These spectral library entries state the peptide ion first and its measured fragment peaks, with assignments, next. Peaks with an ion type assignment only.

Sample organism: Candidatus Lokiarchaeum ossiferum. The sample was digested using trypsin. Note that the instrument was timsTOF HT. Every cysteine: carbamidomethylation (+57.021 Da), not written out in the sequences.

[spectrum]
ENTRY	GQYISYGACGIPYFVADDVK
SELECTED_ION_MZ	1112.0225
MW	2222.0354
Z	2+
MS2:
• (349.152 34) b(3)
• (462.231 15) b(4)
• (521.273 18) int. IPYF
• (547.271 15) y(5)
• (646.345 33) y(6)
• (694.323 24) b(6)-H2O
• (712.320 10) b(6)
• (752.329 16) b(7)-NH3
• (793.418 23) y(7)
• (840.380 33) b(8)
• (937.948 15) y(17)(2+)
• (956.475 10) y(8)
• (1053.524 100) y(9)
• (1057.435 22) b(10)
• (1152.516 12) b(11)-H2O
• (1170.520 50) b(11)
• (1205.626 12) y(11)-H2O
• (1223.639 11) y(11)
• (1383.664 16) y(12)
Conf.: confident, 99%